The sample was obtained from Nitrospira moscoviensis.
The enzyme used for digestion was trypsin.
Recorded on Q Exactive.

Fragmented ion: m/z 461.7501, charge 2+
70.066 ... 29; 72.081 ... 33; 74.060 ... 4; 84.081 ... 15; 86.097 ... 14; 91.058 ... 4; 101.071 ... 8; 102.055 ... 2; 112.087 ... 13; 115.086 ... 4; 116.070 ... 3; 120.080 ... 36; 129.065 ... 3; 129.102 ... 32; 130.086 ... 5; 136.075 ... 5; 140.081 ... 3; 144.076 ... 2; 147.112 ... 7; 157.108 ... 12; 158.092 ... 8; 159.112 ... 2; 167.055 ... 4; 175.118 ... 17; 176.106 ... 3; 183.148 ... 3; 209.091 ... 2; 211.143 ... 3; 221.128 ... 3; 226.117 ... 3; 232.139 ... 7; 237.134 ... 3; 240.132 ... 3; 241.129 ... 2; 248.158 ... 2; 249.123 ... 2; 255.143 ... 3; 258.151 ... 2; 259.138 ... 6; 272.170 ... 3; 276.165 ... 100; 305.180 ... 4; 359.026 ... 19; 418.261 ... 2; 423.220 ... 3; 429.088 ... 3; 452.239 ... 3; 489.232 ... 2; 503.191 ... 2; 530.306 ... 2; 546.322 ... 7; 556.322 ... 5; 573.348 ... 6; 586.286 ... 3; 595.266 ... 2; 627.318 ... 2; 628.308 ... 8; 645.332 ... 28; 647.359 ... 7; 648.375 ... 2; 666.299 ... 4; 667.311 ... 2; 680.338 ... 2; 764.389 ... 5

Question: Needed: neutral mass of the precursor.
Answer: With 1.00728 as the proton mass, (m/z − 1.00728) × 2 = 921.486 Da.

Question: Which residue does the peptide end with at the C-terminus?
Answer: Lysine, symbol K.

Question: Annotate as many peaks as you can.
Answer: 74.060 = imm T, 84.081 = imm K-NH3, 86.097 = imm L/I, 101.071 = a2, 120.080 = imm F, 129.065 = b2, 129.102 = y1-H2O, 130.086 = y1-NH3, 147.112 = y1, 248.158 = y2, 305.180 = y3, 418.261 = y4, 546.322 = y6

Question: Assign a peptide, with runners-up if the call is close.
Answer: GAFTGAIGTK (99%)

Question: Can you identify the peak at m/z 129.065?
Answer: That peak, m/z 129.065, is b2: the first 2 residues (GA), charge 1+.

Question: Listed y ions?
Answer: y1, y2, y3, y4 and y6.